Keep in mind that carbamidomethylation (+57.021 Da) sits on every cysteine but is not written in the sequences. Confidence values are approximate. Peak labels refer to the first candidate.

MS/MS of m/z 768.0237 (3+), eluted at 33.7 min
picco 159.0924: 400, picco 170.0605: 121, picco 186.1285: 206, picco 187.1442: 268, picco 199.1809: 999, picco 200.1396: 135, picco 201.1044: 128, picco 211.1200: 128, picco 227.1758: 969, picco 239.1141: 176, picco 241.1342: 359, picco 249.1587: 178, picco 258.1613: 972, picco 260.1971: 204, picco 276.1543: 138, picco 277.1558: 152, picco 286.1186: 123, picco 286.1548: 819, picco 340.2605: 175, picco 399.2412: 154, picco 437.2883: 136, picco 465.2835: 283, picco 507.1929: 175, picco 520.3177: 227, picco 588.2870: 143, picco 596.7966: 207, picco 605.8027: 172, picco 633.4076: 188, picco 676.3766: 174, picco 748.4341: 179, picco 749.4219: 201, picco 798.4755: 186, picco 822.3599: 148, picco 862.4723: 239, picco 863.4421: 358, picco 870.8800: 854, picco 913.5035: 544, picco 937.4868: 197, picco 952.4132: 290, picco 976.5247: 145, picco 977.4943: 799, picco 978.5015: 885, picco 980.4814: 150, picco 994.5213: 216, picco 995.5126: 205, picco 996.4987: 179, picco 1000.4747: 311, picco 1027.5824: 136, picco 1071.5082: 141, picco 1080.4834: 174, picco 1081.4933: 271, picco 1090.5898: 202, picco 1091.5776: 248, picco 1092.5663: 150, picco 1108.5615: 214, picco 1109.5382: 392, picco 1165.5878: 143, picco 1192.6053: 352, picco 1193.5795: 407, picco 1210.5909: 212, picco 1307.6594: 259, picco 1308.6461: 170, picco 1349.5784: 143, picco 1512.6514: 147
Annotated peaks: y2 +EK at 276.1543 | y9 at 1000.4747 | y10 +A at 1071.5082 | y12 +DY at 1349.5784 | y13 +Y at 1512.6514 | y14 2+ +M at 822.3599 | y15 2+ +P at 870.8800 | y16 2+ +Y at 952.4132 | b2 +WV at 286.1548 | b3 +I at 399.2412 | a2 at 258.1613 | internal-PMYD at 507.1929 | imm(W) at 159.0924
Interpretation: WVIYPMYDYAHGQSDSIEK (prob. 99%)
Mods: none; Elemental formula: C106H148N24O32S; Precursor error: +3.5 ppm; Explained intensity: 26%; Precursor neutral mass: 2301.049 Da
Likely interfering peptide: IITHPNFNGNTLDNDIM(+15.99)LIK, charge 3, m/z 767.07; its peaks: b2 at 227.1758 | y2 at 260.1971 | b4 at 465.2835 | y4 at 520.3177 | b6 at 676.3766 | y7 at 862.4723 | b8 at 937.4868 | y8 at 977.4943 | b10 at 1108.5615

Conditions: Sample conditions: organism: Plasmodium falciparum; strain: NF54; extract: streptavidin pull-down of biotinylated proteins; method: nanoLC-MS/MS Orbitrap Exploris 480 DDA positive mode. Proteins were digested with trypsin. The technique used to fragment the peptides was HCD.